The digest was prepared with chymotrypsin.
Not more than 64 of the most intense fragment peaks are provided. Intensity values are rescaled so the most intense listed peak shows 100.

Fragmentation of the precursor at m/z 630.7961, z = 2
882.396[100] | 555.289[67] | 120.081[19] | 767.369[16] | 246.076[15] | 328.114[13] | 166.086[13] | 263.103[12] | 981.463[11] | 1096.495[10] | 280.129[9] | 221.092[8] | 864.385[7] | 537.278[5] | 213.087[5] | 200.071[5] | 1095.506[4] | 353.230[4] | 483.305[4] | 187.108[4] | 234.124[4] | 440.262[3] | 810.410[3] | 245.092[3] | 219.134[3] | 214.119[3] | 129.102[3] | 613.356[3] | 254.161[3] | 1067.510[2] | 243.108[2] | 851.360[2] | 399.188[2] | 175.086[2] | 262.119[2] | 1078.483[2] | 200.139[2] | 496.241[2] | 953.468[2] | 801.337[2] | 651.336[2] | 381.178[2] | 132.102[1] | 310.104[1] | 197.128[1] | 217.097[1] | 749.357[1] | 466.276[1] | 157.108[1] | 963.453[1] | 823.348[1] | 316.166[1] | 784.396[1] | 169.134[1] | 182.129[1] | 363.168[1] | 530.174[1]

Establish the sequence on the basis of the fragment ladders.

The precursor sits at m/z 630.7961 with charge 2+, so the neutral mass is 1259.578 Da.

b series from the N-terminal end, starting value H+ (1.007):
b2 254.161: +253.154 = a gap that may be P + R (this step gives no order)
b3 353.230: +99.069 = V
b4 440.262: +87.032 = S
b5 555.289: +115.027 = D
b7 767.369: +212.080 = a gap that may be D + P (this step gives no order)
b8 882.396: +115.027 = D
b9 981.463: +99.067 = V
b10 1095.506: +114.043 = N
What is left from the last b ion to MH+ less water: 147.07 = F

Putting the steps together: <gap 253.154>VSD<gap 212.080>DVNF. This is not a full sequence.

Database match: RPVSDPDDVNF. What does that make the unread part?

- RP: calculated 253.154, observed 253.154
- PD: calculated 212.080, observed 212.080
The whole peptide comes to 1259.578 Da, against 1259.578 measured.

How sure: near certain, 99%
Fragment assignments: y_1 (166.086), y_2 (280.129), b_2 (254.161), b_3 (353.230), b_4 (440.262), b_5 (555.289), b_7 (767.369), b_8 (882.396), b_9 (981.463), b_10 (1095.506), y_2-18 (262.119), y_2-17 (263.103), b_5-18 (537.278), b_7-18 (749.357), b_8-18 (864.385), b_9-18 (963.453), b_10-17 (1078.483), a_9 (953.468), a_10 (1067.510), internal-PV-28 (169.134), internal-VS (187.108), internal-PV (197.128), internal-DP (213.087), internal-VN (214.119), internal-DPD (328.114), internal-PVSD (399.188), internal-PVSDP (496.241), F immonium (120.081)